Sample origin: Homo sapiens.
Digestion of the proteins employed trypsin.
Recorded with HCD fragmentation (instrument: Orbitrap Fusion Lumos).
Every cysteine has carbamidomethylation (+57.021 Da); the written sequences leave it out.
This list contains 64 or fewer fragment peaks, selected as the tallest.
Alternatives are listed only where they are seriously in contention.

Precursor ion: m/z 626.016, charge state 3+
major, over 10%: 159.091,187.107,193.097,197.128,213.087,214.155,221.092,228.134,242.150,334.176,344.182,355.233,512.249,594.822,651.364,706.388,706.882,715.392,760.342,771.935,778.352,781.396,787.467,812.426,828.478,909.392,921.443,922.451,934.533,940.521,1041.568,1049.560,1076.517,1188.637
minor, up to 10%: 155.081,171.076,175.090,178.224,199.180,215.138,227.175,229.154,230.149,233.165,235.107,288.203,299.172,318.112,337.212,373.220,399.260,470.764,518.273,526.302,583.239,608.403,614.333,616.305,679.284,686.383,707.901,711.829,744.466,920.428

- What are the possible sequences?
  GYLLQIFTKPVQDRPT (prob. 0.99)

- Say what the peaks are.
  [(812.43, "y7"), (193.10, "a2"), (334.18, "b3"), (771.94, "y13(2+)"), (221.09, "b2"), (651.36, "y11(2+)"), (706.88, "y12-NH3(2+)"), (715.39, "y12(2+)"), (1188.64, "y10"), (594.82, "y10(2+)"), (228.13, "int. VQ"), (242.15, "int. LQ"), (828.48, "y14(2+)"), (1041.57, "y9"), (940.52, "y8"), (706.39, "y12-H2O(2+)"), (197.13, "int. PV"), (214.16, "int. LQ-CO"), (355.23, "int. LLQ"), (616.31, "y5"), (686.38, "b12-NH3(2+)"), (470.76, "y8(2+)"), (199.18, "int. LL-CO"), (227.18, "int. LL"), (230.15, "int. TK"), (373.22, "y3")]

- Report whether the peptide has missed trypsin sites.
  Count: 0.

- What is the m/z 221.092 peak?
  That peak, m/z 221.092, is b2: the first 2 residues (GY), charge 1+.

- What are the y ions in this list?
  y3, y5, y7, y8, y9, y10, y11, y12, y13 and y14.